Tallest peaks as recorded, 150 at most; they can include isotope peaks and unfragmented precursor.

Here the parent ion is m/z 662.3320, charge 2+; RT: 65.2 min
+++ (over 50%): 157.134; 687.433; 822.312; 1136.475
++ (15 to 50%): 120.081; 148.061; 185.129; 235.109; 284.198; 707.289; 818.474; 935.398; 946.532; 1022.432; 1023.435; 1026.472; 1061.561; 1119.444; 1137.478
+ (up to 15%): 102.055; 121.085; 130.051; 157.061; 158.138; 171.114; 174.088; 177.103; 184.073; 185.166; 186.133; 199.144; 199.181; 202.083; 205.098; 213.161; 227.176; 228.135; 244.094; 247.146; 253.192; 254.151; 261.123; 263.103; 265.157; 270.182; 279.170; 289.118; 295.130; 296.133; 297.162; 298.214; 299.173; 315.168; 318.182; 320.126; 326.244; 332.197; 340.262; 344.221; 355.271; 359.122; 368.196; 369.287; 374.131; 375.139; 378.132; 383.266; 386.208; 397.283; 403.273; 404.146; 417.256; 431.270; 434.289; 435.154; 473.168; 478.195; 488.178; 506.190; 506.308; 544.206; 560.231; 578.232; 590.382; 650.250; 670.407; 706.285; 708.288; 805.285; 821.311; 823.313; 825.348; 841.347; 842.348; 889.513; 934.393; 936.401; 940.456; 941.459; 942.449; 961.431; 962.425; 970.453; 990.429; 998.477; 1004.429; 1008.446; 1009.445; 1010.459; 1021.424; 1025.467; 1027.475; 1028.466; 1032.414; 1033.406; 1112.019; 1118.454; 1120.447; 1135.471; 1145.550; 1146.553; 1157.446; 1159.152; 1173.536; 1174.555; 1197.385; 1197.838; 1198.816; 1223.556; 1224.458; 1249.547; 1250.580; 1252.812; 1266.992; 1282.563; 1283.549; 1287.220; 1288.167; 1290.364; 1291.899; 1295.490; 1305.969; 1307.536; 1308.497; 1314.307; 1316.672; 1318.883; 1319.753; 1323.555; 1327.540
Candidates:
1. DFDGAMPGVLRF-(amid) (confidence 0.99)
Modified residues: amidation on the C-terminus | Formula: C60H90N16O16S | Calculated monoisotopic mass: 1322.6441 Da | Explained intensity: 22% | Bonds covered: 7 of 11 | From protein: FMRFamide-like neuropeptide 18 (flp-18, Q9N4V0) | Protein positions: 57-68 | Precursor neutral mass: 1322.649 Da
Peaks accounted for: 687.433 y6; 120.081 immonium F; 235.109 a2; 818.474 y7; 1061.561 y10; 946.532 y9; 263.103 b2; 506.190 b5; 270.182 internal GVL; 244.094 internal DGA; 435.154 b4; 889.513 y8; 344.221 y6++; 478.195 a5; 670.407 y6-NH3; 121.085 immonium F isotope; 378.132 b3; 434.289 y3; 590.382 y5; 254.151 internal PGV; 488.178 b5-H2O; 320.126 internal FDG

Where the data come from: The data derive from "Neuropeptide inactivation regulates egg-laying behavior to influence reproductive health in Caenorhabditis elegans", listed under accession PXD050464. The sample material stems from Caenorhabditis elegans. Conditions of this sample: material: whole worms (adult hermaphrodites); time: day 2 adult; extract: acidified methanol, hexane delipidated, size-exclusion >700 Da, C18 desalted (endogenous peptides). Keep in mind that nobody digested this sample with a protease before measuring it. Measurements were performed with Q Exactive as the instrument.